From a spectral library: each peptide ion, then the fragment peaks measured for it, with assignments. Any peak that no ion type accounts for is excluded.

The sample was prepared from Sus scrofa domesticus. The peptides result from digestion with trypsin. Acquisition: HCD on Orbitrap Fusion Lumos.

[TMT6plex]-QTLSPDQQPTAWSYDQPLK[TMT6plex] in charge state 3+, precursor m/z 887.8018
(136.075 16) <immonium Y>
(159.091 16) <immonium W>
(213.087 12) <int PD>
(230.170 100) <whole tag>
(244.093 7) <int DQ>
(330.234 7) <a1>
(341.145 12) <int PDQ>
(358.229 24) <b1>
(376.276 47) <y1>
(459.276 30) <b2>
(489.360 12) <y2>
(544.366 8) <a3>
(572.360 37) <b3>
(586.412 53) <y3>
(631.397 8) <a4>
(641.382 12) <b4-H2O>
(659.392 67) <b4>
(697.445 15) <y4-NH3>
(714.471 7) <y4>
(829.498 8) <y5>
(871.471 31) <b6>
(999.529 16) <b7>
(1127.587 13) <b8>
How sure: 99%

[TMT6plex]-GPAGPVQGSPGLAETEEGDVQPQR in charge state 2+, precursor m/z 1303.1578
(155.081 14) <int GP>
(175.119 37) <y1>
(226.118 48) <int QP>
(230.170 85) <whole tag>
(259.196 20) <a1>
(268.165 17) <int PGL>
(286.150 17) <y2-NH3>
(287.191 66) <b1>
(339.202 13) <int PGLA>
(383.203 69) <y3-NH3>
(384.244 18) <b2>
(400.230 37) <y3>
(422.239 12) <int PAGPV>
(427.286 64) <a3>
(455.281 59) <b3>
(468.244 9) <int PGLAE>
(484.308 14) <a4>
(511.262 9) <y4-NH3>
(512.302 80) <b4>
(609.354 17) <b5>
(627.356 100) <y5>
(680.428 54) <a6>
(708.424 25) <b6>
(799.403 17) <y7>
(808.485 11) <a7>
(836.481 21) <b7>
(893.503 13) <b8>
(928.445 12) <y8>
(952.537 13) <a9>
(980.533 17) <b9>
(1158.532 10) <y10>
How sure: 99%